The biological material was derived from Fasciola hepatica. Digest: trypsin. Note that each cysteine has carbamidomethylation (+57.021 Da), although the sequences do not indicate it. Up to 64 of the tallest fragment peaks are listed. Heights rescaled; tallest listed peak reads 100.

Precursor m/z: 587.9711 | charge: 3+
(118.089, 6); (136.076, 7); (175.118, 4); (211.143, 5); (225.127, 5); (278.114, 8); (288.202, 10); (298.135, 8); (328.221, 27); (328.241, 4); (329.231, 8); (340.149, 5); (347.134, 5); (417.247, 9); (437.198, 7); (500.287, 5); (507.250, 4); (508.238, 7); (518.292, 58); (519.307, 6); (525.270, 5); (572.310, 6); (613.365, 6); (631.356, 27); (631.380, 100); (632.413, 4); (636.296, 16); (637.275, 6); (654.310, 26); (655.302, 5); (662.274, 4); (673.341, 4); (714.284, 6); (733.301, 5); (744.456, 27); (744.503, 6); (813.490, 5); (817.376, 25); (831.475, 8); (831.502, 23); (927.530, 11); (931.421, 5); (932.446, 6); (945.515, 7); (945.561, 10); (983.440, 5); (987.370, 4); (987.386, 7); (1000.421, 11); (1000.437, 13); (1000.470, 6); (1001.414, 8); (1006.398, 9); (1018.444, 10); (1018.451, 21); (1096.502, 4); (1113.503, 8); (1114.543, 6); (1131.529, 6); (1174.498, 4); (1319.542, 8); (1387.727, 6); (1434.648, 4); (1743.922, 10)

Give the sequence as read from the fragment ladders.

In neutral form, the 3+ precursor at m/z 587.9711 has a mass of 1760.891 Da.

y series (read from the C-terminus; start 19.018, water plus a proton):
y1 175.118: +156.100 = R
y2 288.202: +113.084 = L/I
y3 417.247: +129.045 = E
y4 518.292: +101.045 = T
y5 631.380: +113.088 = L/I
y6 744.456: +113.076 = L/I
y7 831.502: +87.046 = S
From the final y ion to the full peptide (MH+): 930.40 = an unassigned stretch

Start at 1.007 (a proton) and follow the b series from the N-terminus:
b ion 525.270: +524.263 = an unassigned stretch
b ion 654.310: +129.040 = E
b ion 817.376: +163.066 = Y
b ion 931.421: +114.045 = N
b ion 1018.451: +87.030 = S
b ion 1131.529: +113.078 = L/I

These steps get as far as [524.263]EYNSLLTELR, leaving the gaps open. Mass does not tell L from I, so L stands for either.

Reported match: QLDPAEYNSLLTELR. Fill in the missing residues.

524.263 Da is QLDPA, whose residues add up to 524.259.
The whole peptide comes to 1760.894 Da, against 1760.891 measured.

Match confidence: 0.99
Peak labels: y1 at 175.12, y2 at 288.20, y3 at 417.25, y4 at 518.29, y5 at 631.38, y6 at 744.46, y7 at 831.50, b5 at 525.27, b6 at 654.31, b7 at 817.38, b8 at 931.42, b9 at 1018.45, b10 at 1131.53, y4-18 at 500.29, y5-18 at 613.37, y7-18 at 813.49, y8-18 at 927.53, y12-18 at 1387.73, b2-17 at 225.13, b3-17 at 340.15, b4-17 at 437.20, b5-18 at 507.25, b5-17 at 508.24, b6-18 at 636.30, b6-17 at 637.28, b9-18 at 1000.44, b9-17 at 1001.41, b10-18 at 1113.50, YN internal at 278.11, LLT internal at 328.22, imm. Y at 136.08